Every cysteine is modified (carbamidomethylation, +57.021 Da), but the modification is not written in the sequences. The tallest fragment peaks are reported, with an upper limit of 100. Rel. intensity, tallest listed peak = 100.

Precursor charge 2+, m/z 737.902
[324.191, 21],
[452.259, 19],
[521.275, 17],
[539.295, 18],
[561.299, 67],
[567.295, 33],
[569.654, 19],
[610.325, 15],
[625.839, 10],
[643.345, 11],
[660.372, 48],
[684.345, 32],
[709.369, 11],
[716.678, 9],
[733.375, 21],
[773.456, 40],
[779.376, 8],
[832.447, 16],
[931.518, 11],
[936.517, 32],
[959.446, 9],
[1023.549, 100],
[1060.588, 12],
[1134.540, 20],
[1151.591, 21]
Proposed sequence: (-17.03)-QLVQSYLVGNDKK
Estimated confidence: high
Modified residues: cyclisation to pyroglutamate on the N-terminus
Calculated mass: 1473.7827 Da
Matched intensity: 73%
Cleavages seen: 7 of 12
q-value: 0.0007
Observed mass: 1473.789 Da
Stretches of unproven order: Q1-L2, G9-K13
Fragment annotation: b_3 324.191, b_4 452.259, b_5-H2O 521.275, y_5 561.299, y_10-H2O++ 567.295, y_11++ 625.839, y_6-NH3 643.345, y_6 660.372, b_6-H2O 684.345, y_7 773.456, y_8 936.517, y_9 1023.549, y_10 1151.591

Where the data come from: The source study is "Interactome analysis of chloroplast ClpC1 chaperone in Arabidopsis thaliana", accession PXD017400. The sample material stems from Arabidopsis thaliana. Sample conditions: material: rosette leaf, StrepTactin affinity eluate. The peptides come from proteins digested with trypsin. Data acquired on Q Exactive.